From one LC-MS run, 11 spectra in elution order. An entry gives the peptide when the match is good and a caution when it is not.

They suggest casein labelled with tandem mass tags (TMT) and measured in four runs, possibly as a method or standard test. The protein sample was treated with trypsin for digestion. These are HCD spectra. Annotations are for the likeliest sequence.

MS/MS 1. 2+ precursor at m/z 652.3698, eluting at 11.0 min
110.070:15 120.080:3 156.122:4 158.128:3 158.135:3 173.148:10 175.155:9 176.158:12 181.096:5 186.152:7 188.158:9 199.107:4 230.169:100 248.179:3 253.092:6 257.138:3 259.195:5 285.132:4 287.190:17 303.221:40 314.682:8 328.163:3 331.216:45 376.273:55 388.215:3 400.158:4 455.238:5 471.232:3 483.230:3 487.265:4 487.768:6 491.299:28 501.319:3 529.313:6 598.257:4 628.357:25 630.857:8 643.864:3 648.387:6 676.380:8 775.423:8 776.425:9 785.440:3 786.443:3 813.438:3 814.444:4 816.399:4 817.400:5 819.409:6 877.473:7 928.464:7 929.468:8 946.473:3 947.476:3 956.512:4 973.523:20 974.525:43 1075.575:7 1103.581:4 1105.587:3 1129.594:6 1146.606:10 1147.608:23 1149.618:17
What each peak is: y(1) +K[+229.1629] (376.273), y(2) +D (491.299), y(3) +H (628.357), y(4) +F (775.423), y(4)^2+ (388.215), y(6) +PT (973.523), y(6)^2+ (487.265), b(1) +[+229.1629]-T (331.216), b(3) +PT (529.313), b(4) +F (676.380), b(5) +H (813.438), b(6) +D (928.464), a(1) (303.221), a(3) (501.319), a(4) (648.387), a(5) (785.440), internal-FHD (400.158), internal-PTFH (483.230), internal-PTFHD (598.257), H immonium (110.070), F immonium (120.080), tag ion (230.169), b(6) M+1 (929.468)
Candidate: [+229.1629]-TPTFHDK[+229.1629]
Conf.: 0.99
Intensity explained: 57% | Bonds covered: 5 of 6 | Observed mass: 1302.725 Da

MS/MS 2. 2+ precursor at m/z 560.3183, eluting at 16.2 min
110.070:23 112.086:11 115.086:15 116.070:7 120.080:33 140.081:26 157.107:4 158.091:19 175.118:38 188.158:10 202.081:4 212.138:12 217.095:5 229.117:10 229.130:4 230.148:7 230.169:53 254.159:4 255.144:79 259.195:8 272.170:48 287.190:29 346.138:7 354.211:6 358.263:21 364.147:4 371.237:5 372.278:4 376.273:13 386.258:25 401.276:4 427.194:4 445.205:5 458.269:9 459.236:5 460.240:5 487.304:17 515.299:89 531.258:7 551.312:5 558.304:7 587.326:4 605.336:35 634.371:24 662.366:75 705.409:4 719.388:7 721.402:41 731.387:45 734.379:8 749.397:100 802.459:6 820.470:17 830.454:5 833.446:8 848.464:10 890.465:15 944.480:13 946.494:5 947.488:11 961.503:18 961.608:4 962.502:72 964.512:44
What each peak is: y(1) +R (175.118), y(2) +P (272.170), y(3) +V (371.237), y(4) +S (458.269), y(5) +F (605.336), y(6) +E (734.379), y(7) +V (833.446), b(1) +[+229.1629]-G (287.190), b(2) +V (386.258), b(3) +E (515.299), b(4) +F (662.366), b(5) +S (749.397), b(6) +V (848.464), y(1)-H2O (157.107), y(1)-NH3 (158.091), y(2)-H2O (254.159), y(2)-NH3 (255.144), y(3)-NH3 (354.211), y(5)-H2O (587.326), b(5)-H2O (731.387), b(6)-H2O (830.454), a(1) (259.195), a(2) (358.263), a(3) (487.304), a(4) (634.371), a(5) (721.402), a(6) (820.470), prec-H2O^2+ (551.312), internal-VE (229.117), internal-EFS-H2O (346.138), internal-EFS (364.147), R-NH3 immonium (112.086), F immonium (120.080), tag ion (230.169)
Candidate: [+229.1629]-GVEFSVPR
Conf.: 0.99
Intensity explained: 71% | Bonds covered: 7 of 7 | Observed mass: 1118.622 Da

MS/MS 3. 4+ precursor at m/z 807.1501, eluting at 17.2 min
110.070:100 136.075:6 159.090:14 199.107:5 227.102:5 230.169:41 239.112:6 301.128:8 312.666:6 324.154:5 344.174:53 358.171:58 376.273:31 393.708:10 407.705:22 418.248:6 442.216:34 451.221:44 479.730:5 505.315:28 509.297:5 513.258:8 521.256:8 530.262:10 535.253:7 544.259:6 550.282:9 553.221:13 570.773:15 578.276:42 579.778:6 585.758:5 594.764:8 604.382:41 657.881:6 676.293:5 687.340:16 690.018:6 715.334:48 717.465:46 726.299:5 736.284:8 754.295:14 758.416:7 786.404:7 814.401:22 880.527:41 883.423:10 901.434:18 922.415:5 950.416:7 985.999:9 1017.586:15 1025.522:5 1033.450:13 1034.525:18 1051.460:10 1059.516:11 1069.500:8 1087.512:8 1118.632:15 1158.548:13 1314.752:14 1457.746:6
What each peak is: y(1) +K[+229.1629] (376.273), y(2) +E (505.315), y(3) +V (604.382), y(4) +I (717.465), y(5) +Y (880.527), y(6) +H (1017.586), y(6)^2+ (509.297), y(7) +T (1118.632), y(9) +PV (1314.752), y(9)^2+ (657.881), y(12)^2+ +GGS (758.416), y(16)^2+ (985.999), y(17)^2+ +P (1034.525), y(17)^3+ (690.018), b(2) +[+229.1629]-TS (418.248), b(3) +C[+57.0215] (578.276), b(4) +H (715.334), b(4)^2+ (358.171), b(5) +V (814.401), b(5)^2+ (407.705), b(6) +S (901.434), b(6)^2+ (451.221), b(7) +W (1087.512), b(7)^2+ (544.259), b(8) +A (1158.548), b(8)^2+ (579.778), y(17)-H2O^2+ (1025.522), b(6)-H2O (883.423), b(6)-H2O^2+ (442.216), b(7)-H2O (1069.500), b(7)-H2O^2+ (535.253), b(8)-H2O^2+ (570.773), a(3) (550.282), a(4) (687.340), a(5) (786.404), a(7) (1059.516), internal-PE-CO (199.107), internal-PE (227.102), internal-TH (239.112), internal-HY (301.128), internal-PPE (324.154), internal-PPEND (553.221), H immonium (110.070), Y immonium (136.075), W immonium (159.090), tag ion (230.169)
Candidate: [+229.1629]-TSC[+57.0215]HVSWAPPENDGGSPVTHYIVEK[+229.1629]
Conf.: 0.99
Intensity explained: 83% | Bonds covered: 17 of 24 | Observed mass: 3224.571 Da

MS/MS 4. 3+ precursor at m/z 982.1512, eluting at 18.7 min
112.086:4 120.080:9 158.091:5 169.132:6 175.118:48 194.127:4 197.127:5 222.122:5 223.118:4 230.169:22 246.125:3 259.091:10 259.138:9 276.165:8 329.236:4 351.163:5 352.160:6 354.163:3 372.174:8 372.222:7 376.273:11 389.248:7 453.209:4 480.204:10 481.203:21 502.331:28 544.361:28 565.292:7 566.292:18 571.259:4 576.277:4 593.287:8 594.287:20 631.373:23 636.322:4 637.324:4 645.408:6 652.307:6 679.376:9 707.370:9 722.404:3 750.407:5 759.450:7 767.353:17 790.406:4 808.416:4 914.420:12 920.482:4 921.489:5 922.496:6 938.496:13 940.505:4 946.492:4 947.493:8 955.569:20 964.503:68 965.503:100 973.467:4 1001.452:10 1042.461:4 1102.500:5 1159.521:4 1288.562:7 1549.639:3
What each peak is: y(1) +K[+229.1629] (376.273), y(3) +PA (544.361), y(4) +T (645.408), y(5) +N (759.450), y(7) +PV (955.569), b(1) +[+229.1629]-V (329.236), b(4) +YC[+57.0215]D (767.353), b(5) +F (914.420), b(6) +S (1001.452), b(7) +T (1102.500), b(8) +G (1159.521), b(9) +E (1288.562), b(11) +TC[+57.0215] (1549.639), F immonium (120.080), tag ion (230.169)
Candidate: [+229.1629]-VYC[+57.0215]DFSTGETC[+57.0215]IQAQPVNTPAK[+229.1629]
Conf.: 0.99
Intensity explained: 23% | Bonds covered: 13 of 21 | Observed mass: 2943.432 Da

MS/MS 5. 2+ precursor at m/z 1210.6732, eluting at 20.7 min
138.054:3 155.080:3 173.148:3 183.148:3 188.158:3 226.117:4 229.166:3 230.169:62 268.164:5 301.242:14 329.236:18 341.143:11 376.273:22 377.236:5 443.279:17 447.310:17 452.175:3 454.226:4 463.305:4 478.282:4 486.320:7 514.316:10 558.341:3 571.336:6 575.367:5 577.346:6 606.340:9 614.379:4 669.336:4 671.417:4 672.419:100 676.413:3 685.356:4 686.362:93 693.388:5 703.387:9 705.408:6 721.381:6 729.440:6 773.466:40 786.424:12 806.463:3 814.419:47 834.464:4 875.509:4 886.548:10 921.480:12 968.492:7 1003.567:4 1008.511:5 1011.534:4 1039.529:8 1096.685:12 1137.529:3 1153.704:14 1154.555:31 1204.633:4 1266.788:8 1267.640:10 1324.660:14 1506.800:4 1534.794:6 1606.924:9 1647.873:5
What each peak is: y(1) +K[+229.1629] (376.273), y(2) +A (447.310), y(3) +Q (575.367), y(4) +P (672.419), y(5) +T (773.466), y(6) +I (886.548), y(8) +PL (1096.685), y(9) +G (1153.704), y(10) +L (1266.788), y(14) (1606.924), b(1) +[+229.1629]-V (329.236), b(2) +N (443.279), b(3) +A (514.316), b(4) +G (571.336), b(5) +D (686.362), b(6) +Q (814.419), b(8) +PG (968.492), b(9) +A (1039.529), b(10) +D (1154.555), b(11) +L (1267.640), b(12) +G (1324.660), b(14) +PL (1534.794), b(15) +I (1647.873), y(3)-NH3 (558.341), b(5)-NH3 (669.336), b(10)-NH3 (1137.529), a(1) (301.242), a(3) (486.320), a(6) (786.424), a(9) (1011.534), a(14) (1506.800), internal-PG (155.080), internal-QP (226.117), internal-LGP (268.164), internal-DQP (341.143), internal-PGADL (454.226), tag ion (230.169)
Candidate: [+229.1629]-VNAGDQPGADLGPLITPQAK[+229.1629]
Conf.: 0.99
Intensity explained: 83% | Bonds covered: 17 of 19 | Observed mass: 2419.332 Da

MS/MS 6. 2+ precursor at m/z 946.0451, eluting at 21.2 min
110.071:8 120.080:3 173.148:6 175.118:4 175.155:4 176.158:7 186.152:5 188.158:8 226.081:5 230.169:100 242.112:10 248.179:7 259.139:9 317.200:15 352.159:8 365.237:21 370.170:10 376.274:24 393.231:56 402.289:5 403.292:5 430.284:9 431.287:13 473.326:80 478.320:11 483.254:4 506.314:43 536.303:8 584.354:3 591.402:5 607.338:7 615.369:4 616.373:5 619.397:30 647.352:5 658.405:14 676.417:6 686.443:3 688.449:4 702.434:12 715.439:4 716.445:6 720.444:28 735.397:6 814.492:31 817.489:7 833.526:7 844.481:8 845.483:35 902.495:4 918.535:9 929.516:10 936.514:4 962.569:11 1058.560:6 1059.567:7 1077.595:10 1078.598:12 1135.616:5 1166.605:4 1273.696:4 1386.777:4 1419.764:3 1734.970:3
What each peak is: y(1) +K[+229.1629] (376.274), y(2) +P (473.326), y(7) (929.516), y(8) +E (1058.560), b(1) +[+229.1629]-Y (393.231), b(2) +I (506.314), b(3) +L (619.397), b(4) +T (720.444), b(5) +I (833.526), b(6) +E (962.569), y(3)-H2O (584.354), b(4)-H2O (702.434), a(1) (365.237), a(2) (478.320), a(3) (591.402), tag ion (230.169), y(8) M+1 (1059.567)
Candidate: [+229.1629]-YILTIENGVGEPK[+229.1629]
Conf.: 0.99
Intensity explained: 56% | Bonds covered: 8 of 12 | Observed mass: 1890.076 Da

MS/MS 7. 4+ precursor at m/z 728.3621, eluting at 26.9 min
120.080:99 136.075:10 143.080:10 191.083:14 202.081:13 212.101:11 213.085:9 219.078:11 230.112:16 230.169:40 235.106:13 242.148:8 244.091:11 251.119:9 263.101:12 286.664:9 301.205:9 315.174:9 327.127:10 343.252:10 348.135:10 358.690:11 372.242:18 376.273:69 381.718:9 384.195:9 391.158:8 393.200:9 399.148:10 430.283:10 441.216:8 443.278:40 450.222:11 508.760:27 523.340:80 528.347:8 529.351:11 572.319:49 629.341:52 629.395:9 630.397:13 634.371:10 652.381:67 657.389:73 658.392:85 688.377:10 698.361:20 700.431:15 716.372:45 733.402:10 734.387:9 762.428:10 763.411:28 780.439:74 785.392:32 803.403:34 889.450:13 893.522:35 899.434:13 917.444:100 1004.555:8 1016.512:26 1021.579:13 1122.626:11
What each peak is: y(1) +K[+229.1629] (376.273), y(2) +F (523.340), y(3) +E (652.381), y(4) +Q (780.439), y(5) +I (893.522), y(6) +Q (1021.579), y(7) +T (1122.626), b(1) +[+229.1629]-A (301.205), b(2) +A (372.242), b(3) +A (443.278), b(4) +E (572.319), b(5) +G (629.341), b(6) +S (716.372), b(7) +S (803.403), b(8) +N (917.444), b(9) +V (1016.512), y(3)-H2O (634.371), y(4)-H2O (762.428), y(4)-NH3 (763.411), y(4)-H2O^2+ (381.718), y(6)-NH3 (1004.555), b(6)-H2O (698.361), b(7)-H2O (785.392), b(8)-H2O (899.434), a(6) (688.377), a(8) (889.450), internal-AA (143.080), internal-SN (202.081), internal-QT-H2O (212.101), internal-QT (230.112), internal-FS (235.106), internal-QI (242.148), internal-DQ (244.091), internal-FD (263.101), internal-FDQ (391.158), F immonium (120.080), tag ion (230.169)
Candidate: [+229.1629]-AAAEGSSNVFSM[+15.9949]FDQTQIQEFK[+229.1629] with an M+1 precursor
Conf.: 0.90
Intensity explained: 72% | Bonds covered: 16 of 21 | Observed mass: 2909.419 Da (M+1 peak)

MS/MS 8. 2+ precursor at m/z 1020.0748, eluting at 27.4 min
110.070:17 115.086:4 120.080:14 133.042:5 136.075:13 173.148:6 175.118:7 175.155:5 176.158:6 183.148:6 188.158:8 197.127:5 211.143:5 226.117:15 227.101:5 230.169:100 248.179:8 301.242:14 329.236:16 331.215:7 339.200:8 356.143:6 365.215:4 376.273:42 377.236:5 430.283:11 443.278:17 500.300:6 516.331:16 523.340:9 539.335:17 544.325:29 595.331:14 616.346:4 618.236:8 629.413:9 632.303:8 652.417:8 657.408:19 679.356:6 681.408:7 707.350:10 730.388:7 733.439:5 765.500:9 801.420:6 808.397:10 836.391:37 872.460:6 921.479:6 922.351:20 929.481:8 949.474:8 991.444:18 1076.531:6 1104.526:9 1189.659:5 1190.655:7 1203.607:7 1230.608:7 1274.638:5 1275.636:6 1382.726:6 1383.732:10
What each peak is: y(1) +K[+229.1629] (376.273), y(2) +Y (539.335), y(3) +L (652.417), y(4) +L (765.500), y(9) (1382.726), b(1) +[+229.1629]-V (329.236), b(2) +N (443.278), b(3) +T (544.325), b(4) +L (657.408), b(9) (1274.638), a(1) (301.242), a(3) (516.331), a(4) (629.413), internal-PEE (356.143), internal-PEEFD (618.236), F immonium (120.080), Y immonium (136.075), tag ion (230.169), b(9) M+1 (1275.636), y(9) M+1 (1383.732)
Candidate: [+229.1629]-VNTLPEEFDLLYK[+229.1629]
Conf.: 0.99
Intensity explained: 49% | Bonds covered: 8 of 12 | Observed mass: 2038.135 Da

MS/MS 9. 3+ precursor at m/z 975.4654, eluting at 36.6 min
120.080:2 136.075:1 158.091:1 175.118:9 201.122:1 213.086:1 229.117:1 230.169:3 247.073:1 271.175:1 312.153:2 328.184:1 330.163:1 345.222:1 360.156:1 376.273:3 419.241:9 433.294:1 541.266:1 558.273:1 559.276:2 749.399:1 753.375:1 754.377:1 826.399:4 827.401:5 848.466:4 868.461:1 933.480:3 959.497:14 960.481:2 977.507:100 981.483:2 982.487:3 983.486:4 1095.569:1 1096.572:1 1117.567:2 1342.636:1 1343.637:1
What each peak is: y(1) +R (175.118), y(3) +VA (345.222), y(8) (826.399), b(5) (753.375), b(7) +ID (981.483), y(1)-NH3 (158.091), F immonium (120.080), tag ion (230.169)
Candidate: [+229.1629]-MFTSGIDLMDMASDILQPPGDDVAR
Conf.: 0.60
Could also be: another sequence or form (confidence 0.40)
Observed mass: 2923.374 Da

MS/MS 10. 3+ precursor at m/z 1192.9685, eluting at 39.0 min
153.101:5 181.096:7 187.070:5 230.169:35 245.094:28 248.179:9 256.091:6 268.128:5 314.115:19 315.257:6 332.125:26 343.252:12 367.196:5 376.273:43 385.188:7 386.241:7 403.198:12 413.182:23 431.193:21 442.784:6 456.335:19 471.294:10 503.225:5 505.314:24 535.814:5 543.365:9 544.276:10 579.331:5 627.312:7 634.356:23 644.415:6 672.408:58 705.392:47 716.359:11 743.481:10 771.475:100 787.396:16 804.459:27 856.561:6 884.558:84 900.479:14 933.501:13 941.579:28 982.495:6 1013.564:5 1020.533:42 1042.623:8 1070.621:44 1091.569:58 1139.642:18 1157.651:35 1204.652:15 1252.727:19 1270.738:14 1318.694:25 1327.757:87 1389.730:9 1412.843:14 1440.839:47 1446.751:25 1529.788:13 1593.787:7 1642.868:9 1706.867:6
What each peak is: y(1) +K[+229.1629] (376.273), y(2) +E (505.314), y(3) +E (634.356), y(4) +A (705.392), y(5) +V (804.459), y(6) +E (933.501), y(7) +S (1020.533), y(8) +A (1091.569), y(9) +I (1204.652), y(10) +N (1318.694), y(11) +A (1389.730), y(12) +G (1446.751), y(13) +M[+15.9949] (1593.787), y(14) +L (1706.867), b(1) +[+229.1629]-L (343.252), b(2) +I (456.335), b(3) +S (543.365), b(4) +E (672.408), b(5) +V (771.475), b(6) +I (884.558), b(7) +G (941.579), b(8) +E (1070.621), b(9) +S (1157.651), b(10) +L (1270.738), b(11) +G (1327.757), b(12) +I (1440.839), y(13)-CH4SO (1529.788), y(14)-CH4SO (1642.868), b(9)-H2O (1139.642), b(10)-H2O (1252.727), a(1) (315.257), a(4) (644.415), a(5) (743.481), a(6) (856.561), a(8) (1042.623), a(12) (1412.843), internal-GE (187.070), internal-PM[+15.9949] (245.094), internal-PM[+15.9949]S-H2O (314.115), internal-PM[+15.9949]S (332.125), internal-PM[+15.9949]SV (431.193), internal-PM[+15.9949]SVL (544.276), tag ion (230.169)
Candidate: [+229.1629]-LISEVIGESLGIPM[+15.9949]SVLM[+15.9949]GANIASEVAEEK[+229.1629]
Conf.: 0.99
Intensity explained: 87% | Bonds covered: 26 of 29 | Observed mass: 3575.884 Da

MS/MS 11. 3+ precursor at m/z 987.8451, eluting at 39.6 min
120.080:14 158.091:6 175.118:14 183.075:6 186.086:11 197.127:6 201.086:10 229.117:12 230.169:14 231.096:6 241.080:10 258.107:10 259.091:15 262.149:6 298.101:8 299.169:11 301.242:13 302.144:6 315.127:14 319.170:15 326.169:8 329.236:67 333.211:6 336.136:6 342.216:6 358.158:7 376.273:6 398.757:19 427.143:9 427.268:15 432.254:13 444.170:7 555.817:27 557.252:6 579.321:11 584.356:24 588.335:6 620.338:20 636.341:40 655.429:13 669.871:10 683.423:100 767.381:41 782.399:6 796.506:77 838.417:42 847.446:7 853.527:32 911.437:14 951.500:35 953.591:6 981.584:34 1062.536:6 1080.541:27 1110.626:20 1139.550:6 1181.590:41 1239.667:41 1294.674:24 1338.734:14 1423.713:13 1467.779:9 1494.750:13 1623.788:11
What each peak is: y(1) +R (175.118), y(2) +S (262.149), y(3) +G (319.170), y(4) +L (432.254), y(5) +F (579.321), y(6) +G (636.341), y(7) +M (767.381), y(8) +A (838.417), y(9) +L (951.500), y(10) +E (1080.541), y(11) +T (1181.590), y(12) +L (1294.674), y(13) +E (1423.713), y(14) +A (1494.750), y(15) +E (1623.788), b(1) +[+229.1629]-V (329.236), b(4) +PGT (584.356), b(5) +V (683.423), b(6) +L (796.506), b(7) +G (853.527), b(8) +Q (981.584), b(9) +E (1110.626), b(10) +E (1239.667), b(11) +V (1338.734), b(12) +E (1467.779), y(1)-NH3 (158.091), y(3)-NH3 (302.144), y(10)-H2O (1062.536), a(1) (301.242), a(5) (655.429), a(8) (953.591), internal-EA-H2O (183.075), internal-GQ (186.086), internal-EA (201.086), internal-EV (229.117), internal-TE (231.096), internal-EE-H2O (241.080), internal-QE (258.107), internal-EE (259.091), internal-LGQ (299.169), internal-GQE (315.127), internal-MGF (336.136), internal-EEV (358.158), internal-GQEE (444.170), F immonium (120.080), tag ion (230.169)
Candidate: [+229.1629]-VPGTVLGQEEVEAELTELAMGFLGSR
Conf.: 0.99
Intensity explained: 84% | Bonds covered: 23 of 25 | Observed mass: 2960.513 Da